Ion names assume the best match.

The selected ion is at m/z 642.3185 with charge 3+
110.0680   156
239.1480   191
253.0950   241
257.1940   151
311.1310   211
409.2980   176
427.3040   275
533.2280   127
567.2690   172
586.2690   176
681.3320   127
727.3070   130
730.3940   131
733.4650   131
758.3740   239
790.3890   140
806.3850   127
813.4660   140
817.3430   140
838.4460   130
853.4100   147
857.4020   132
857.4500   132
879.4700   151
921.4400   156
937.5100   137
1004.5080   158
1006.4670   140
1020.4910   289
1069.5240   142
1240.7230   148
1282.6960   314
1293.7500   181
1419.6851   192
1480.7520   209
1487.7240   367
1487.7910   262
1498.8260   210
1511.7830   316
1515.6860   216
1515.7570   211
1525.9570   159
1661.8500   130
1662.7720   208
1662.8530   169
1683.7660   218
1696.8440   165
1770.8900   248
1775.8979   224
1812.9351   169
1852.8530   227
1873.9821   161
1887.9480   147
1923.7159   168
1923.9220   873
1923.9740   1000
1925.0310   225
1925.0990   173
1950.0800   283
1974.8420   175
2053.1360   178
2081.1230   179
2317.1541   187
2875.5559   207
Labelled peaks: 790.3890 [y6], 921.4400 [y7], 1683.7660 [y14], 1770.8900 [y15], 857.4500 [b9], 1004.5080 [b10], 1515.7570 [b14], 758.3740 [b14^2], 1662.7720 [b15], 1775.8979 [b16], 311.1310 [b4-H2O], 681.3320 [b13-NH3^2], 879.4700 [b16-H2O^2]
Best hit: GPSSDKALTFMKDHFLM
Conf.: near certain
Chemical formula: C86H133N21O25S2
Monoisotopic mass: 1923.9223 Da
Intensity explained: 18%
Bonds covered: 8 of 16
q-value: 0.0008
Precursor neutral mass: 1923.934 Da
Residues whose order the peaks leave open: G1-P2, S4-T9, K12-H14

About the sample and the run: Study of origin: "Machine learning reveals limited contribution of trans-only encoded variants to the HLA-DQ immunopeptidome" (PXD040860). Source species: Homo sapiens. Conditions of this sample: run type: fraction series; strain: IHW09063; material: HLA-homozygous B lymphoblastoid cells; medium: RPMI with 15% fetal bovine serum and sodium pyruvate; extract: HLA-DQ-bound peptides (SPVL3 antibody affinity eluate); fraction: RP-HPLC fraction 25. Note that the peptides were measured with no protease digestion. Spectra from TripleTOF 5600.